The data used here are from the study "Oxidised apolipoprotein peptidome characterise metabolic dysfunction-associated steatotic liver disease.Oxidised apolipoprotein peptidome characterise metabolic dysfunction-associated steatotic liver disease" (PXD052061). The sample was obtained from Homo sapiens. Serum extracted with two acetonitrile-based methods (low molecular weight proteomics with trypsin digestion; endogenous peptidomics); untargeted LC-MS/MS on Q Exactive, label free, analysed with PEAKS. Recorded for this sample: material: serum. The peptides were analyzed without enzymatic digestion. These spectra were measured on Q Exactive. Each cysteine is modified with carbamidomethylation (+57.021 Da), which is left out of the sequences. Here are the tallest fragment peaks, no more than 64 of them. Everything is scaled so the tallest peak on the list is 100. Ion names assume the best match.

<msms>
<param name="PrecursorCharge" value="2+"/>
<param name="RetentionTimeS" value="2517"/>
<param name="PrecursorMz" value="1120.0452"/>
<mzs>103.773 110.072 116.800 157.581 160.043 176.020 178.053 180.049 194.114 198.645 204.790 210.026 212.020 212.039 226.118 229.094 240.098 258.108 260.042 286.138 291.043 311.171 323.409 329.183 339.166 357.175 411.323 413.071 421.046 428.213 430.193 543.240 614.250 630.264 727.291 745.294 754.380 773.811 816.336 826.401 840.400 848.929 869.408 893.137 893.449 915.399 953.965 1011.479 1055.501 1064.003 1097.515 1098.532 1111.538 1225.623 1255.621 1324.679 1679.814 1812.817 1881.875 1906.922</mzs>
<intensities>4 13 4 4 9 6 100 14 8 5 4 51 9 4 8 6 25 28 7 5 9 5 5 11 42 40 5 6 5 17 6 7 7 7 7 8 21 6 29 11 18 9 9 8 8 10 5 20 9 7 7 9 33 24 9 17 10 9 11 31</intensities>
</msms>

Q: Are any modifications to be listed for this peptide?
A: Yes - acetylation on the N-terminus.

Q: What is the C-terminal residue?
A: L/I, leucine or isoleucine.

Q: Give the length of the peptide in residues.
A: Peptide length = 22 residues.

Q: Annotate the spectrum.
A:
- 110.072: immonium H
- 229.094: internal NN
- 240.098: b3-H2O
- 258.108: b3
- 286.138: internal VAD
- 329.183: a4
- 339.166: b4-H2O
- 357.175: b4
- 428.213: b5
- 430.193: y4-NH3
- 543.240: b6
- 630.264: b7
- 727.291: b8-H2O
- 745.294: b8
- 754.380: y7
- 816.336: b9
- 840.400: b17^2
- 848.929: y16^2
- 869.408: y8
- 915.399: b10
- 953.965: b19^2
- 1097.515: y10
- 1111.538: precursor-NH3^2
- 1225.623: y11
- 1324.679: y12
- 1679.814: b17
- 1906.922: b19

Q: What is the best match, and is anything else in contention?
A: (ac)-AGSVADSDAVVKLDDGHLNNSL (firm, 99%)

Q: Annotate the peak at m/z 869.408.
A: m/z 869.408 = y8; the last 8 residues (DGHLNNSL), charge 1+.